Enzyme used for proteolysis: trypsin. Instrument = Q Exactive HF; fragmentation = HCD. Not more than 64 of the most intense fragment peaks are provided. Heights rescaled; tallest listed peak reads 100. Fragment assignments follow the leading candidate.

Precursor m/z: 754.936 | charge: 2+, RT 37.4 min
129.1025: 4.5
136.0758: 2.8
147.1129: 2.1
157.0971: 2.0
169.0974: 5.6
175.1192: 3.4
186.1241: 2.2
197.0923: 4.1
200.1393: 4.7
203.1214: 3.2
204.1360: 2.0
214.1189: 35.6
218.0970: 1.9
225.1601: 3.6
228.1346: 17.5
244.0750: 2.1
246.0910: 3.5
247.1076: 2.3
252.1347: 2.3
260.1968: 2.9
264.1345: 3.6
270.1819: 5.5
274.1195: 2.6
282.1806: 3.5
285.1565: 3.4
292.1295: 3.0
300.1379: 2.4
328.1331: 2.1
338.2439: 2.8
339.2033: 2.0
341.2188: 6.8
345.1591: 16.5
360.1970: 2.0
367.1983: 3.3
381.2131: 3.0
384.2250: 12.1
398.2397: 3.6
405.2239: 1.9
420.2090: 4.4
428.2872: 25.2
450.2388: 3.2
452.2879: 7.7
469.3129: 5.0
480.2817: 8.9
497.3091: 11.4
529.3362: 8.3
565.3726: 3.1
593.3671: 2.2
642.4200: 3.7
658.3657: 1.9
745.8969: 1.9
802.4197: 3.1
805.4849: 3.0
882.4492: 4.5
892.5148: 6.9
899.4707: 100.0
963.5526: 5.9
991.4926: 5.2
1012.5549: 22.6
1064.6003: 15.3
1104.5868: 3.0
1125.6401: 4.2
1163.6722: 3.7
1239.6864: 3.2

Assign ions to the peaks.
175.1192 (y1), 360.1970 (y3), 658.3657 (y7), 802.4197 (y9), 899.4707 (y10), 450.2388 (y10(2+)), 1012.5549 (y11), 1125.6401 (y12), 1239.6864 (y13), 157.0971 (b2), 270.1819 (b3), 384.2250 (b4), 497.3091 (b5), 882.4492 (y10-NH3), 367.1983 (b4-NH3), 480.2817 (b5-NH3), 593.3671 (b6-NH3), 129.1025 (a2), 469.3129 (a5), 200.1393 (IN-CO internal), 228.1346 (IN internal), 341.2188 (INI internal)

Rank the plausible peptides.
GVINIIPGSGGIAGQR
Chance of being right: 0.99
Close rivals: none found

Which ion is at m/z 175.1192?
The ion y1 gives the peak at m/z 175.1192; it corresponds to the last residue (R), charge 1+.

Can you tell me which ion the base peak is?
The ion at m/z 899.4707 is y10, corresponding to the last 10 residues (PGSGGIAGQR), charge 1+.

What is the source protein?
Mitochondrial 10-formyltetrahydrofolate dehydrogenase (ALDH1L2, Q3SY69), residues 642 to 657.

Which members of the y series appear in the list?
y1, y3, y7, y9, y10, y11, y12 and y13.